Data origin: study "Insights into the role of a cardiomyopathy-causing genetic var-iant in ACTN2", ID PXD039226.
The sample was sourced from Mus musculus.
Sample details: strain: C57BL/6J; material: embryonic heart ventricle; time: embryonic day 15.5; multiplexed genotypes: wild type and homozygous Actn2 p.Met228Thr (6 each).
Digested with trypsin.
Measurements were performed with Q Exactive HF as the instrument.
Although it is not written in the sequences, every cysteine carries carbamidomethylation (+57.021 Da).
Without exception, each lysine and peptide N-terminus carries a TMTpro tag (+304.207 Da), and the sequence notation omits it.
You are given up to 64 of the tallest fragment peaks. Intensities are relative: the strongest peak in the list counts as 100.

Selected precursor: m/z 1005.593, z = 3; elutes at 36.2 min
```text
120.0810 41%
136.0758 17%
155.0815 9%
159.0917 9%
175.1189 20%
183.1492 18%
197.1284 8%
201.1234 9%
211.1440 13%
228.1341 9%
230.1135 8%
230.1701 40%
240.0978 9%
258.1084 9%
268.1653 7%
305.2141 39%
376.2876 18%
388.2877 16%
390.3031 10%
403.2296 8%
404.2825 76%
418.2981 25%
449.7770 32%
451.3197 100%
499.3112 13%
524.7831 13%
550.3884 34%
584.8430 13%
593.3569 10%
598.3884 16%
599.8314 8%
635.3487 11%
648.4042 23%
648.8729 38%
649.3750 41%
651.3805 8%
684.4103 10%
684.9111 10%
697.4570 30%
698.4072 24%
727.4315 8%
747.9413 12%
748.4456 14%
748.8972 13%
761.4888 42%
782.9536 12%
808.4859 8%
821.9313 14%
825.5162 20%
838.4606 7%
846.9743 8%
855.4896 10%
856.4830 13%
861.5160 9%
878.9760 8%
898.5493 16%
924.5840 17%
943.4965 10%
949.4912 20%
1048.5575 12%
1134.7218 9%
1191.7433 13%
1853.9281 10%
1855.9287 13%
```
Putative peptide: VPFIHVGNQVVSELGPIVQFVK [99%]
Calculated monoisotopic mass: 3013.7614 Da; Explained intensity: 64%; Bond coverage: 16 of 21; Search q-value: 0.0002; Protein match: Metaxin-2 (Mtx2, O88441); Location: 72-93; Organism: Mus musculus; Residues whose order the peaks leave open: P2-F3, G7-N8, S12-L14, P16-I17
Assignments:
y1+: 451.3197
y2+: 550.3884
y3+: 697.4570
y4+: 825.5162
y5+: 924.5840
y7+: 1134.7218
y8+: 1191.7433
b1+: 404.2825
b3+: 648.4042
b4+: 761.4888
b5+: 898.5493
b5++: 449.7770
b6++: 499.3112
b8++: 584.8430
b9++: 648.8729
b10++: 698.4072
b11++: 747.9413
y4-NH3+: 808.4859
b13-H2O++: 846.9743
a1+: 376.2876
int. GP: 155.0815
int. PI-CO: 183.1492
int. PI: 211.1440
int. QV: 228.1341
int. LGP: 268.1653
int. PIVQFV: 684.4103
imm F: 120.0810
cleaved tag: 305.2141
b9++ M+1: 649.3750
b11++ M+1: 748.4456
Looks chimeric with: IEGGSSNVFSMFEQTQIQEFK (3+, m/z 1005.52): y2+ 598.3884, y3+ 727.4315, y4+ 855.4896, b7+ 949.4912, b8+ 1048.5575